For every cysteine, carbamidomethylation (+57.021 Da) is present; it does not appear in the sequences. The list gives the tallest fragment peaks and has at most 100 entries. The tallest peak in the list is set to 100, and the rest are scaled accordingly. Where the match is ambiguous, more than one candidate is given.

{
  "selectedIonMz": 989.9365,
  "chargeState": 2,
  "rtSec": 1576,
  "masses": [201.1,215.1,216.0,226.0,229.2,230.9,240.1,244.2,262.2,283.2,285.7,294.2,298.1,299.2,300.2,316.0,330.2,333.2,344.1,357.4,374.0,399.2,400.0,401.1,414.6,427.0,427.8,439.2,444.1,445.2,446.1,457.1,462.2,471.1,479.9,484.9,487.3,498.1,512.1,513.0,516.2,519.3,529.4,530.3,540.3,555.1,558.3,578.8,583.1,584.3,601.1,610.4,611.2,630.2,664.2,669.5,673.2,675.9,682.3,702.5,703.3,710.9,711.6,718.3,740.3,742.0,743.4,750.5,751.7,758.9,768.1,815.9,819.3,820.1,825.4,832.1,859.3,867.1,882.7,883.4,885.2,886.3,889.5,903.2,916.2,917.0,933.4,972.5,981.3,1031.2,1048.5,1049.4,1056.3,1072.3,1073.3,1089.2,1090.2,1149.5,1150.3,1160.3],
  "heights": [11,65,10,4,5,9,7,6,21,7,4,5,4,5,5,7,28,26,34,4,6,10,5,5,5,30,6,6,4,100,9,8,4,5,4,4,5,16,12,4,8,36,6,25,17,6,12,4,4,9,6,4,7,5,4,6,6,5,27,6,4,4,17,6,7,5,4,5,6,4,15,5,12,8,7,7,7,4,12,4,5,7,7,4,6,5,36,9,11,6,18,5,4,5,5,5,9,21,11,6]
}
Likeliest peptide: TIDDIANSTDNHYGEADK
Match confidence: confident
Formula: C81H123N23O35
Error: +1.6 ppm
Cleavages seen: 14 of 17
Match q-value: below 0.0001
Source protein: Uncharacterized HTH-type transcriptional regulator YcbG (ycbG, P42239)
Residues: 134-151
Order not fixed by the main ion series: T1-I2, A6-N7, D17-K18
Assigned peaks:
y2 +DK: 262.2
y3 +A: 333.2
y4 +E: 462.2
y5 +G: 519.3
y6 +Y: 682.3
y7 +H: 819.3
y8 +N: 933.4
y9 +D: 1048.5
y10 +T: 1149.5
y13++ +ANS: 711.6
y14++ +I: 768.1
b2 +TI: 215.1
b3 +D: 330.2
b4 +D: 445.2
b5 +I: 558.3
b7 +AN: 743.4
y2-H2O: 244.2
b5-H2O: 540.3
a5: 530.3
b4 isotope: 446.1
y9 isotope: 1049.4
y10 isotope: 1150.3

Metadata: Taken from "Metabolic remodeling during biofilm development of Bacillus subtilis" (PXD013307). The biological source of the sample is Bacillus subtilis subsp. subtilis NCIB 3610 = ATCC 6051 = DSM 10. Conditions of this sample: strain: NCIB 3610; material: pellicle biofilm cells; time: 28 h. Digest: trypsin. Method used for fragmentation: HCD. Fragment tolerance: 0.5 m/z.